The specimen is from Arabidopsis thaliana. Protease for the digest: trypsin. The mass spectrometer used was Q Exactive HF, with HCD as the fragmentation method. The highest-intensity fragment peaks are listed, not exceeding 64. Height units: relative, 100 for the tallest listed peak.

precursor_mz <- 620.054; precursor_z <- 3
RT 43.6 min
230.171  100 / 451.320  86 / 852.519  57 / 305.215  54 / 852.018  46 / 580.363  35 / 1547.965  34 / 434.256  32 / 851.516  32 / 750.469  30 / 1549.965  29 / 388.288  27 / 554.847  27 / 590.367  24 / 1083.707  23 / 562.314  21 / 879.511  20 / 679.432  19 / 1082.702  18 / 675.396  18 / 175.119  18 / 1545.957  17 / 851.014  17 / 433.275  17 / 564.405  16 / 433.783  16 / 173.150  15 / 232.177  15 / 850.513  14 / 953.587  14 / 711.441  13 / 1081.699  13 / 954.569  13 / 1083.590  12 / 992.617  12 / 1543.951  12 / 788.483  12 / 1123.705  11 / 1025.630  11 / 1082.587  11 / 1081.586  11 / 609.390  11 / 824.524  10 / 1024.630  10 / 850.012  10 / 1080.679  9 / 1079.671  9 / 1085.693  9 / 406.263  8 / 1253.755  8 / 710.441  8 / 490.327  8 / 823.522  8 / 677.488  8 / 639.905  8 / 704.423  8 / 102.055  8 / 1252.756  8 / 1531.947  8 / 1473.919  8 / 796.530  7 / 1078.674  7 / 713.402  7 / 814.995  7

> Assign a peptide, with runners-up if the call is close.
[TMTpro]-EK[TMTpro]IEAVEK[TMTpro] (99%)

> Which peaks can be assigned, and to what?
451.320 [y1 +K[TMTpro]], 580.363 [y2 +E], 679.432 [y3 +V], 750.469 [y4 +A], 879.511 [y5 +E], 434.256 [b1 +[TMTpro]-E], 433.783 [b2^2 +K[TMTpro]], 490.327 [b3^2 +I], 554.847 [b4^2 +E], 590.367 [b5^2 +A], 639.905 [b6^2 +V], 704.423 [b7^2 +E], 406.263 [a1], 102.055 [immonium E], 305.215 [tag ion]

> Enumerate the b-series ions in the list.
b1, b2, b3, b4, b5, b6 and b7.

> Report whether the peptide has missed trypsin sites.
1 altogether: after K2.

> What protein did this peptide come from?
SLH domain-containing protein (AN1_LOCUS23128, A0A654G3J9), residues 680 to 687 (other genes whose proteins hold it: 5).